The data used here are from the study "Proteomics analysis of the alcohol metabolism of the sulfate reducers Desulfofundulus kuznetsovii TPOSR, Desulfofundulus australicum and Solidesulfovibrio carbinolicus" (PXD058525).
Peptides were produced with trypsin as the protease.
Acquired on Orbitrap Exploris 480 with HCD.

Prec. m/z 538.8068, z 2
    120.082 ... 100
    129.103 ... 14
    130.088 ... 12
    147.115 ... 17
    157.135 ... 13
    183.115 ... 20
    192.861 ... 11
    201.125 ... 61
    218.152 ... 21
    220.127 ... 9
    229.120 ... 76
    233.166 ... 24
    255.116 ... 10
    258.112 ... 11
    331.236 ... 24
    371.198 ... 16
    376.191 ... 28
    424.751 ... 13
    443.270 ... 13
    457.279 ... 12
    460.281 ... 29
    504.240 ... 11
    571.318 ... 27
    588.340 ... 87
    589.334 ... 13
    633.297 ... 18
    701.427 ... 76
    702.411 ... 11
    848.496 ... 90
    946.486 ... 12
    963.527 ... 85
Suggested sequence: LDFLQELAK
ID confidence: 99%
Other contenders: none
Mods: none | Elemental formula: C50H81N11O15 | Precursor error: +7.1 ppm | Explained intensity: 82% | Bond coverage: 8 of 8
Annotated peaks:
immonium F: 120.082
y1-H2O: 129.103
y1-NH3: 130.088
y1: 147.115
a2: 201.125
y2: 218.152
b2: 229.120
int(QE): 258.112
y3: 331.236
int(LQE): 371.198
b3: 376.191
y7^2+: 424.751
y4: 460.281
y5-NH3: 571.318
y5: 588.340
y6: 701.427
y7: 848.496
y8: 963.527